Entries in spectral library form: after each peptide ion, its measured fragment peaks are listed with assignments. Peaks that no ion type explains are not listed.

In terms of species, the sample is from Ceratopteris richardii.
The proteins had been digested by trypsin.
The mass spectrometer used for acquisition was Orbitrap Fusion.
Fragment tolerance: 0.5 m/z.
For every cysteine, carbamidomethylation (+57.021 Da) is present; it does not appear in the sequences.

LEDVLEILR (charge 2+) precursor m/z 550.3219
215.12 16.7 (a2)
243.12 25.0 (b2)
288.19 16.8 (y2)
358.08 27.4 (b3)
401.20 20.0 (y3)
429.26 18.7 (y7++ or a4)
457.23 29.2 (b4)
530.31 45.9 (y4)
531.32 12.2 (y4 13C)
541.09 35.6 (precursor-H2O++)
570.37 25.5 (b5)
643.46 55.9 (y5)
644.36 30.6 (y5 13C)
699.31 12.5 (b6)
742.36 14.5 (y6)
857.47 100.0 (y7)
858.46 65.6 (y7 13C)
925.41 19.3 (b8)
Match confidence: very strong, 99%

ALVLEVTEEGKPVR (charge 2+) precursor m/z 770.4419
371.20 33.3 (y3)
625.37 19.5 (b6)
628.98 65.3 (y11++)
685.44 42.1 (y6)
726.48 17.5 (b7)
761.55 100.0 (precursor-H2O++)
814.28 19.5 (y7)
915.38 50.5 (y8)
1014.52 56.7 (y9)
1015.41 20.3 (y9 13C)
1143.50 19.5 (y10)
1256.52 27.7 (y11)
Match confidence: very strong, 99%